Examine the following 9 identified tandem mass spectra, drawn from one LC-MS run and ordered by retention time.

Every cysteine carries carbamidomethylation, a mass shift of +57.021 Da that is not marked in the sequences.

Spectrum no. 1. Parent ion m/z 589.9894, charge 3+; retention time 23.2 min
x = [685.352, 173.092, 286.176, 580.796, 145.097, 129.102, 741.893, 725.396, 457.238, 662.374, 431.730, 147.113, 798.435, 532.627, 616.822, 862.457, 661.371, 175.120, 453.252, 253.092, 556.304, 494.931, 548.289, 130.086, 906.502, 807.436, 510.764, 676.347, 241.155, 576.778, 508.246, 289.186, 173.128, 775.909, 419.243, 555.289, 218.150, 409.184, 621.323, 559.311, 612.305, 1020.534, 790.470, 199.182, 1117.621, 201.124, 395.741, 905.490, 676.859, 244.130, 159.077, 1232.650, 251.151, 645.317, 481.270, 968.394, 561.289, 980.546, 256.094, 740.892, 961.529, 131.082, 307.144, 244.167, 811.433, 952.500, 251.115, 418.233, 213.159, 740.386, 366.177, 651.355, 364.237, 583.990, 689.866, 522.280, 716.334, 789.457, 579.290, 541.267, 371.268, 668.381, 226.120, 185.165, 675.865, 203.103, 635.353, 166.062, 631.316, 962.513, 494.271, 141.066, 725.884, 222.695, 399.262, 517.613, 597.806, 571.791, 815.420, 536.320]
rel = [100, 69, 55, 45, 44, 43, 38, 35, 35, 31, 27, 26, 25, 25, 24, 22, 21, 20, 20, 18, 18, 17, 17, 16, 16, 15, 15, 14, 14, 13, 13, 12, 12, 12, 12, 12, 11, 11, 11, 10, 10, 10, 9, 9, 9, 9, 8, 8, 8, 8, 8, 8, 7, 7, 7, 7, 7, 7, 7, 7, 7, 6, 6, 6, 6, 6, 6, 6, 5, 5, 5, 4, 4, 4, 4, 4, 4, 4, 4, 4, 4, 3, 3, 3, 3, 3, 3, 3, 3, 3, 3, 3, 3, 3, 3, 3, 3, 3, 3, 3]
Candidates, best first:
1. TALIHDGVVHGLHEAAK (prob. 99%)
What each peak is:
y1 147.113
y2 218.150
y3 289.186
y3^2+ 145.097
y4 418.233
y5 555.289
y6 668.381
y7 725.396
y8 862.457
y8^2+ 431.730
y9 961.529
y9^2+ 481.270
y11 1117.621
y11^2+ 559.311
y12 1232.650
y12^2+ 616.822
y13^2+ 685.352
y14^2+ 741.893
y14^3+ 494.931
y15^2+ 798.435
y15^3+ 532.627
y16^3+ 556.304
b2 173.092
b3 286.176
b4 399.262
b5 536.320
b6 651.355
b8 807.436
b9 906.502
b10^2+ 522.280
b13^2+ 675.865
b14^2+ 740.386
b15^2+ 775.909
b16^2+ 811.433
y1-H2O 129.102
y1-NH3 130.086
y2-NH3 201.124
y13-H2O^2+ 676.347
a4 371.268
parent-H2O^3+ 583.990
int. IH 251.151
int. HD 253.092
int. LIH 364.237
int. IHD 366.177
int. HDGV 409.184
b14^2+ 13C 740.892

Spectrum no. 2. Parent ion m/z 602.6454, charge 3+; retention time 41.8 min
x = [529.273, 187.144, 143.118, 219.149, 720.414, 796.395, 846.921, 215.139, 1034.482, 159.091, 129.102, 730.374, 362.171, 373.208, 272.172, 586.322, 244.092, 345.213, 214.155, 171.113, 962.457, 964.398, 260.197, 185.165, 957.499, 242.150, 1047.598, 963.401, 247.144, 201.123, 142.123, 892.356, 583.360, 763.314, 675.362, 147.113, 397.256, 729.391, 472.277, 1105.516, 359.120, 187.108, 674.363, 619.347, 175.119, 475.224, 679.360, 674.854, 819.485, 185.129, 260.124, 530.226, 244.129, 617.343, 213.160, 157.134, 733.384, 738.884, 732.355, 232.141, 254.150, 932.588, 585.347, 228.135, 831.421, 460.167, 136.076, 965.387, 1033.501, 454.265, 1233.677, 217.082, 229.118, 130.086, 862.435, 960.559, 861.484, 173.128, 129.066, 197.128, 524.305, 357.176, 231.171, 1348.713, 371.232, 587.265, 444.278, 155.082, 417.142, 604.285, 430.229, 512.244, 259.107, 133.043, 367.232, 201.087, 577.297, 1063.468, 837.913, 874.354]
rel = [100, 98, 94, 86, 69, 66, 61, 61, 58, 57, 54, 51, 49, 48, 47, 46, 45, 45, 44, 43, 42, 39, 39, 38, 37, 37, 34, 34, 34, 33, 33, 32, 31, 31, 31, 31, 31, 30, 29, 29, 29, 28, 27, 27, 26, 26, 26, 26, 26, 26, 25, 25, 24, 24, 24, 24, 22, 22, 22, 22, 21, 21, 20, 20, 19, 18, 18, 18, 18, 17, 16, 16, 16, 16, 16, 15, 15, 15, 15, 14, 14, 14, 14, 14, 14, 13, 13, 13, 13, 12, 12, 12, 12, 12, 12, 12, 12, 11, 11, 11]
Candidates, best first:
1. ITDQDWDLVHSVHLK (prob. 99%)
What each peak is:
y1 147.113
y2 260.197
y3 397.256
y5 583.360
y6 720.414
y7 819.485
y9 1047.598
y9^2+ 524.305
y10 1233.677
y10^2+ 617.343
y11 1348.713
y11^2+ 674.854
y12^2+ 738.884
y13^2+ 796.395
y14^2+ 846.921
b2 215.139
b7 874.354
y1-H2O 129.102
y1-NH3 130.086
y12-NH3^2+ 730.374
y14-H2O^2+ 837.913
b2-H2O 197.128
a2 187.144
int. DQD 359.120
int. DWD 417.142
int. TDQD 460.167
int. DWDL 530.226
W immonium 159.091
y11^2+ 13C 675.362

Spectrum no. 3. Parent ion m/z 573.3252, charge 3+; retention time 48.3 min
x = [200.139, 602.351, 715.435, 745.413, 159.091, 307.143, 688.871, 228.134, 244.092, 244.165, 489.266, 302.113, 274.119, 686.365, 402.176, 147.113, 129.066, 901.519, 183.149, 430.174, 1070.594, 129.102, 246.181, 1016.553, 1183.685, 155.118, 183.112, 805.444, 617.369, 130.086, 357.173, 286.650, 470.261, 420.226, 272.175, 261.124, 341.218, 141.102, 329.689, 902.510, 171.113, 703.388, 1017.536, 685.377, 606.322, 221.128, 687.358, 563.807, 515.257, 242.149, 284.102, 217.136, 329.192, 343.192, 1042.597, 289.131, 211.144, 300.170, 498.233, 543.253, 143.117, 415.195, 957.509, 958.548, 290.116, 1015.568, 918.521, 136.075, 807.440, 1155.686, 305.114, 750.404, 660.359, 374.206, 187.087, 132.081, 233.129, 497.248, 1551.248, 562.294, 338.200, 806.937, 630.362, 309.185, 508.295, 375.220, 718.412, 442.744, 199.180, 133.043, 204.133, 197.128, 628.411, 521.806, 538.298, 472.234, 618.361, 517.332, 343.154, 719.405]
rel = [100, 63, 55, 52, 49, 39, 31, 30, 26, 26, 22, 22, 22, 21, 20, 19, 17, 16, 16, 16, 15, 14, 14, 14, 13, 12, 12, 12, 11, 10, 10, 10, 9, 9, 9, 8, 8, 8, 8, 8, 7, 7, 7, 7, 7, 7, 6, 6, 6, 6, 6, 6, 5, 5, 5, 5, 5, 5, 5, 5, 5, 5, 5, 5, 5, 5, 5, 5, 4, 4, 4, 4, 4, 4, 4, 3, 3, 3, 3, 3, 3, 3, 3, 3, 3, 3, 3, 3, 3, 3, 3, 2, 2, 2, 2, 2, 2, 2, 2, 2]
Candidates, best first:
1. QGPLHGLPISTPYIPK (prob. 90%)
2. NILGGTVFREPILCK selected as M+1 (prob. 5%)
What each peak is for the first candidate:
y1 147.113
y2 244.165
y5 617.369
y5^2+ 309.185
y6 718.412
y7 805.444
y8 918.521
y9^2+ 508.295
b7 703.388
y1-H2O 129.102
y1-NH3 130.086
b6-H2O^2+ 286.650
b7-H2O 685.377
b7-NH3 686.365
b7-H2O^2+ 343.192
Y immonium 136.075
Looks chimeric with: GADWIINEVK (2+, m/z 572.80): b2 129.066, b3 244.092, y2 246.181, b4 430.174, y4 489.266, b5 543.253, y5 602.351, y6 715.435

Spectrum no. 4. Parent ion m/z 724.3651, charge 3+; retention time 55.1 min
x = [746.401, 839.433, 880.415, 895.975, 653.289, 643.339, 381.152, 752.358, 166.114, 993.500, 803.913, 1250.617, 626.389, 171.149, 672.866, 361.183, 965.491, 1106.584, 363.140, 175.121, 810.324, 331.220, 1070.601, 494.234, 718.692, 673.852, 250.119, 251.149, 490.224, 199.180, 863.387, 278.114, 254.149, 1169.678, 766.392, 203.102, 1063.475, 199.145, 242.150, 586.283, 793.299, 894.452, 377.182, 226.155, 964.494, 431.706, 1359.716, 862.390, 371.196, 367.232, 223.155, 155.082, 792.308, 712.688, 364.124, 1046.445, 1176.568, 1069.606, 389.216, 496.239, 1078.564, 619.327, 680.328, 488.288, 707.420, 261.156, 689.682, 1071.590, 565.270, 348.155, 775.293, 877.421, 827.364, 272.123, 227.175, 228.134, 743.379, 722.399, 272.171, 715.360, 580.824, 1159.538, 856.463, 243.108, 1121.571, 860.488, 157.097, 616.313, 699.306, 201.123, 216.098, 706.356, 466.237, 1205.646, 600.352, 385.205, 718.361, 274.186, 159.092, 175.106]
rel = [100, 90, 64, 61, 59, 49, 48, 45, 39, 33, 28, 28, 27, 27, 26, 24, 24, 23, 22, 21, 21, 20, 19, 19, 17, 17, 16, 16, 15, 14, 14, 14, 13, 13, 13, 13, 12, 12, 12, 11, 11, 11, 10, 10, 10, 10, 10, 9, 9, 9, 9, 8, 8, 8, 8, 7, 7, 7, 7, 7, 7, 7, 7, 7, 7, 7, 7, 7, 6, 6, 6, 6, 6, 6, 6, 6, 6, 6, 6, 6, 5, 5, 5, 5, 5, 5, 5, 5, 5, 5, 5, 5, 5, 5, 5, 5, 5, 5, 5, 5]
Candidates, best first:
1. NEHLADFPSPVYELIDRR (prob. 99%)
What each peak is:
y1 175.121
y2 331.220
y2^2+ 166.114
y9^2+ 580.824
y11^2+ 672.866
y12^2+ 746.401
y13^2+ 803.913
y14^2+ 839.433
y15^2+ 895.975
y16^3+ 643.339
b3 381.152
b4 494.234
b5 565.270
b7 827.364
b3-H2O 363.140
b3-NH3 364.124
a2 216.098
a4 466.237
parent-H2O^3+ 718.361
parent-NH3^3+ 718.692
Looks chimeric with: VVGDLAQFMVQNK (2+, m/z 724.88): b2 199.145, y2 261.156, y3 389.216, y5 619.327, y6 766.392, y7 894.452, y8 965.491, y9 1078.564, y11 1250.617

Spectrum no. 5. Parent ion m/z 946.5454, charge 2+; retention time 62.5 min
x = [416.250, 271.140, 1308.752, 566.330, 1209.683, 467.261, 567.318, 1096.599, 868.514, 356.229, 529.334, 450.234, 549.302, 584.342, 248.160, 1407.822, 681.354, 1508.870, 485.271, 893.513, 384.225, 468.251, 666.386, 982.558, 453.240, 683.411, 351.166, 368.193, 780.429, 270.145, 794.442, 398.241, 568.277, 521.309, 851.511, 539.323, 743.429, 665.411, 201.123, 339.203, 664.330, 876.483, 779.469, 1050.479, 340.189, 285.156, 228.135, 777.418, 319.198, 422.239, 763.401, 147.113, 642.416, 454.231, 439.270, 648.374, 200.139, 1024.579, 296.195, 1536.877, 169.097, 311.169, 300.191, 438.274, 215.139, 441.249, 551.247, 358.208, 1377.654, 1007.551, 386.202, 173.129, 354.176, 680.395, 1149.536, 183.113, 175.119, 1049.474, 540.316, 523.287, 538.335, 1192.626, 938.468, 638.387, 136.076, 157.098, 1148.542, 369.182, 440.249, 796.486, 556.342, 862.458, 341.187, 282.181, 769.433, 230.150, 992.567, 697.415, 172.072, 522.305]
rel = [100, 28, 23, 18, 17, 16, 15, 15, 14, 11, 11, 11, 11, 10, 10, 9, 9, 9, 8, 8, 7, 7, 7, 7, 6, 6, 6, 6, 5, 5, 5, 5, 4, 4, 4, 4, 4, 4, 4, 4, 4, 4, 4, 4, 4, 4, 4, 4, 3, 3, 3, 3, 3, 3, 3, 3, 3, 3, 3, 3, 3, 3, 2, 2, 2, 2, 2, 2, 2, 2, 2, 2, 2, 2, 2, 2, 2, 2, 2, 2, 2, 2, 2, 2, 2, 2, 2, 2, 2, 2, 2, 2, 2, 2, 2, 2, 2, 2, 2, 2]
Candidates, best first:
1. VGNLTVVINNPELIPATK (prob. 99%)
What each peak is:
y1 147.113
y2 248.160
y3 319.198
y4 416.250
y5 529.334
y6 642.416
y8 868.514
y9 982.558
y10 1096.599
y11 1209.683
y12 1308.752
y13 1407.822
y14 1508.870
b2 157.098
b3 271.140
b4 384.225
b5 485.271
b6 584.342
b7 683.411
b8 796.486
b10 1024.579
y2-H2O 230.150
y4-H2O 398.241
b5-H2O 467.261
b6-H2O 566.330
b6-NH3 567.318
b7-NH3 666.386
b8-NH3 779.469
b9-NH3 893.513
b10-NH3 1007.551
a4 356.229
a6 556.342
int. PA 169.097
int. GN 172.072
int. TV-CO 173.129
int. TV-H2O 183.113
int. NL-CO 200.139
int. TV 201.123
int. LT 215.139
int. NL 228.135
int. PAT 270.145
int. IPA 282.181
int. GNL 285.156
int. TVV 300.191
int. PEL 340.189
int. GNLT 386.202
int. VINN 441.249
int. NPEL 454.231

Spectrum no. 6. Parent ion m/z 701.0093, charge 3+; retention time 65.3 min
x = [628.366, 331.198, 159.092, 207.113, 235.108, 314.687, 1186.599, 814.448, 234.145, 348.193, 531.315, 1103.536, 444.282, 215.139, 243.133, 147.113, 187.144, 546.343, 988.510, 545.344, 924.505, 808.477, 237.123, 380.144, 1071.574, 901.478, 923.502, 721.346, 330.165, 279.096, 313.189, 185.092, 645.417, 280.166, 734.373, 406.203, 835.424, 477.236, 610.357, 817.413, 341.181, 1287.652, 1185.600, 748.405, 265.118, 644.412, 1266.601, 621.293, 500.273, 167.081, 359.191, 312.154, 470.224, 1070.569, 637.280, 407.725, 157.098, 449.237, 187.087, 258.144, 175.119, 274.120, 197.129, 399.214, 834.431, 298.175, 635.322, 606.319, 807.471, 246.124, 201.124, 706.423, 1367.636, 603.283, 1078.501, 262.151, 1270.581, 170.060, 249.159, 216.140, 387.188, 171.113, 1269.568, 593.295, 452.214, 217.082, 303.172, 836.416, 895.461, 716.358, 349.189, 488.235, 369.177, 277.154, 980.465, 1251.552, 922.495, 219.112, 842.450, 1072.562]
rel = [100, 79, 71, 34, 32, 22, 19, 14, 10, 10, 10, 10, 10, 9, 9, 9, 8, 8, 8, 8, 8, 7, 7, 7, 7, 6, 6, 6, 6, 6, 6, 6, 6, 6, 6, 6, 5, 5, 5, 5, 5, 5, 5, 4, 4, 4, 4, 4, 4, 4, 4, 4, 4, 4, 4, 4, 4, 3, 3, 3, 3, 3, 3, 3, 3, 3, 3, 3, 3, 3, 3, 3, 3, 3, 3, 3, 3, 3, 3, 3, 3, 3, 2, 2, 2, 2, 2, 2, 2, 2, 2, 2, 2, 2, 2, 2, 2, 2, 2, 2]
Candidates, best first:
1. AYLESGLTYDSSWPSLPSK (prob. 99%)
What each peak is:
y1 147.113
y2 234.145
y3 331.198
y4 444.282
y5 531.315
y6 628.366
y6^2+ 314.687
y7 814.448
y7^2+ 407.725
y8 901.478
y9 988.510
y10 1103.536
y11 1266.601
y12 1367.636
b2 235.108
b3 348.193
b4 477.236
b6 621.293
b7 734.373
b8 835.424
y3-H2O 313.189
y3-H2O^2+ 157.098
y6-H2O 610.357
y7-NH3^2+ 399.214
b6-H2O 603.283
b7-H2O 716.358
b8-H2O 817.413
b9-H2O 980.465
b12-H2O 1269.568
a2 207.113
a4 449.237
a6 593.295
int. PS-H2O 167.081
int. GL 171.113
int. PS 185.092
int. LT-CO 187.144
int. LT-H2O 197.129
int. SL 201.124
int. LT 215.139
int. ES 217.082
int. TY-CO 237.123
int. LE 243.133
int. SW-CO 246.124
int. YL-CO 249.159
int. SGL 258.144
int. TY 265.118
int. SW 274.120
int. YL 277.154
int. YD 279.096
int. PSL-H2O 280.166
int. PSL 298.175
int. LES-H2O 312.154
int. LES 330.165
int. SGLT 359.191
int. TYD 380.144
int. LESG 387.188
W immonium 159.092
int. LT 13C 216.140
b12-H2O 13C 1270.581

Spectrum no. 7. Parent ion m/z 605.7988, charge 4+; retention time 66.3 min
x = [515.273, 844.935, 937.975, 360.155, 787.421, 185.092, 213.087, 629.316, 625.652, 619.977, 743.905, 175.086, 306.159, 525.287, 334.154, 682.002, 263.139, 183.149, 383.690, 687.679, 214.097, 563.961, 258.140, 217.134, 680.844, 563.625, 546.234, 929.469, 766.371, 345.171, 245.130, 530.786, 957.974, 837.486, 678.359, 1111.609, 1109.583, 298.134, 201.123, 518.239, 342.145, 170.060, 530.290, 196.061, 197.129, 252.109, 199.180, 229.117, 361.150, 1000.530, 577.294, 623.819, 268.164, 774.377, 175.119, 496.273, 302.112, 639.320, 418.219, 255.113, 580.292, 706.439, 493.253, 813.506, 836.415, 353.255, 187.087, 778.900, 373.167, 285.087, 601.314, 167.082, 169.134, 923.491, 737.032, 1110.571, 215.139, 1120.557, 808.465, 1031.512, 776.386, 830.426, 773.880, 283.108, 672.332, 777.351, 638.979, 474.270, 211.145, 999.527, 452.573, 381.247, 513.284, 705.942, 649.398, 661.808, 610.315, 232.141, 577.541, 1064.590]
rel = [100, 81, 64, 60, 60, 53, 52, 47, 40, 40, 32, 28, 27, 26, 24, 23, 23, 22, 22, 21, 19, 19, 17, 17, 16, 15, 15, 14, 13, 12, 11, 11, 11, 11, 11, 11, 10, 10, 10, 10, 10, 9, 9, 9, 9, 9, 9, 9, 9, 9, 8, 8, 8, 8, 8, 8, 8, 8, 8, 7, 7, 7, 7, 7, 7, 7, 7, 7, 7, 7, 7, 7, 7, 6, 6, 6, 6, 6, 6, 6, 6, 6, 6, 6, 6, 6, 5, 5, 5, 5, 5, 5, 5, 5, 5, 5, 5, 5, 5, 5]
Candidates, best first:
1. DPFWWDSPLRPASVHNPWGR (prob. 99%)
What each peak is:
y1 175.119
y2 232.141
y3 418.219
y4 515.273
y4^2+ 258.140
y5 629.316
y6 766.371
y6^2+ 383.690
y10 1120.557
y13^2+ 743.905
y13^3+ 496.273
y14^2+ 787.421
y14^3+ 525.287
y15^2+ 844.935
y15^3+ 563.625
y16^2+ 937.975
y16^3+ 625.652
y17^3+ 687.679
b2 213.087
b3 360.155
b4 546.234
y14-NH3^2+ 778.900
y15-NH3^2+ 836.415
y16-NH3^2+ 929.469
b3-H2O 342.145
a2 185.092
a4 518.239
int. PL-CO 183.149
int. PL 211.145
int. PF-CO 217.134
int. PF 245.130
int. HN 252.109
int. WD 302.112
int. FW-CO 306.159
int. FW 334.154
int. WW-CO 345.171
int. WW 373.167
y15^3+ 13C 563.961

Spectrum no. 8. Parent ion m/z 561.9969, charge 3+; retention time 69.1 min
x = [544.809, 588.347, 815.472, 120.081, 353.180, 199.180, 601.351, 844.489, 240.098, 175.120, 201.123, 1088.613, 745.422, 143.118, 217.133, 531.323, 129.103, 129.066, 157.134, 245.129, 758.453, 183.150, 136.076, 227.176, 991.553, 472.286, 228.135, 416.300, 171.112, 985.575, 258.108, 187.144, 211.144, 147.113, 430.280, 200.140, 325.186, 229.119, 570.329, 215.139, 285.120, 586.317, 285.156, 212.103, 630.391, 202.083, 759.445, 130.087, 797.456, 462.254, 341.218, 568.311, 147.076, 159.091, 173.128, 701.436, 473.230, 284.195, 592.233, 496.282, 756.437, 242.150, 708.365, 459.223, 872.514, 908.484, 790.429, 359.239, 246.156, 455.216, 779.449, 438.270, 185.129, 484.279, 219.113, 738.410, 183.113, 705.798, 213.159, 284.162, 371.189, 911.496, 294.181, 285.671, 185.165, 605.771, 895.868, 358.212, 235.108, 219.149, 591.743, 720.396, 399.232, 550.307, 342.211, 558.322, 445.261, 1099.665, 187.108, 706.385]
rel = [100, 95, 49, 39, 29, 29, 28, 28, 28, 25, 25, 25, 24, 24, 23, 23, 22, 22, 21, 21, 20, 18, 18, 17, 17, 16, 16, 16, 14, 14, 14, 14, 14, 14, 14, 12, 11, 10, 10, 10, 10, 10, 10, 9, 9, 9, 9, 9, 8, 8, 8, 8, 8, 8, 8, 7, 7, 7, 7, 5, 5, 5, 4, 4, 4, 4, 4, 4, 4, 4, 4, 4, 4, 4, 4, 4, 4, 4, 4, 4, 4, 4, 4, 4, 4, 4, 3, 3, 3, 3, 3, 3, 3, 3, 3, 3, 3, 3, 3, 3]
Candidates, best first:
1. NSTIGIIGLGGIGTAIAR (prob. 99%)
What each peak is:
y1 175.120
y2 246.156
y3 359.239
y4 430.280
y5 531.323
y6 588.347
y7 701.436
y8 758.453
y9 815.472
y11 985.575
b2 202.083
b5 473.230
b6 586.317
b8 756.437
y3-NH3 342.211
y6-H2O 570.329
y6-H2O^2+ 285.671
y9-H2O 797.456
y9-H2O^2+ 399.232
y11-H2O^2+ 484.279
b3-H2O 285.120
b5-H2O 455.216
b6-H2O 568.311
b8-H2O 738.410
a6 558.322
int. GLG 228.135
int. IGI 284.195
int. GLGG 285.156
int. GIIG 341.218

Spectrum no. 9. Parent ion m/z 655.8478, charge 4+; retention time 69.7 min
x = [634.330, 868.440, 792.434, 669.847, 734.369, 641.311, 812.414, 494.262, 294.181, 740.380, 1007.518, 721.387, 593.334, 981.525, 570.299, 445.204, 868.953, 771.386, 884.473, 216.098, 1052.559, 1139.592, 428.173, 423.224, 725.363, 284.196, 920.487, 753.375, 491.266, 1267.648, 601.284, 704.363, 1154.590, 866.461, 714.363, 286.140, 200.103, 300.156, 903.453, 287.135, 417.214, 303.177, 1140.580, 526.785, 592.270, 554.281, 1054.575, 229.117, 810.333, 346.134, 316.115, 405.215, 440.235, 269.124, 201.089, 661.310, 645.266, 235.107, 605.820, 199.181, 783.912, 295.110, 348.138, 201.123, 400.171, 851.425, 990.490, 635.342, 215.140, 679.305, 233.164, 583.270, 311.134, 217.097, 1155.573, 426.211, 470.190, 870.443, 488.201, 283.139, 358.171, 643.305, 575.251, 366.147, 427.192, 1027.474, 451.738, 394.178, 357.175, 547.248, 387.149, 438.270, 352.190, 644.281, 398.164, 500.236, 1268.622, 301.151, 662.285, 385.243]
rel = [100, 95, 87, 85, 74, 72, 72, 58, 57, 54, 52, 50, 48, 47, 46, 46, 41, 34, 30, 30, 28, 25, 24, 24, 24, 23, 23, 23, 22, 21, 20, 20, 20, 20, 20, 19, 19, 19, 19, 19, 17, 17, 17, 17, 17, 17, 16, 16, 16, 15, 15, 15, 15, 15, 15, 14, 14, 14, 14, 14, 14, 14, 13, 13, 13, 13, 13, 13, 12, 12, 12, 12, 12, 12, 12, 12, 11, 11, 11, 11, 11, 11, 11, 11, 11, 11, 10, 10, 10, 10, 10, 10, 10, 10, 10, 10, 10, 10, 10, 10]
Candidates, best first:
1. GILTAEDAILGVEAGASAIQVSNHGAR (prob. 99%)
What each peak is:
y3 303.177
y4 440.235
y5 554.281
y6 641.311
y7 740.380
y8 868.440
y9 981.525
y9^2+ 491.266
y10 1052.559
y10^2+ 526.785
y11 1139.592
y11^2+ 570.299
y12^2+ 605.820
y13 1267.648
y13^2+ 634.330
y13^3+ 423.224
y14^2+ 669.847
y15^2+ 734.369
y17^2+ 812.414
y18^2+ 868.953
b3 284.196
b4 385.243
b8 771.386
b9 884.473
b11 1054.575
y8-NH3^2+ 426.211
y15-H2O^2+ 725.363
b5-H2O 438.270
b8-H2O 753.375
b9-H2O 866.461
int. AGA 200.103
int. AE 201.089
int. VE-CO 201.123
int. LT 215.140
int. GAS 216.098
int. VE 229.117
int. VSN-H2O 283.139
int. GVE 286.140
int. AGAS 287.135
int. DAI 300.156
int. VSN 301.151
int. AED 316.115
int. GVEA 357.175
int. AEDA 387.149

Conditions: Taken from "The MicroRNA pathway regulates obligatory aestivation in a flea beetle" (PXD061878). The sample is from Psylliodes chrysocephalus. Conditions of this sample: material: whole body, adult females (pool of 4). The sample was digested using trypsin. Fragment spectra were generated by HCD and measured on Q Exactive.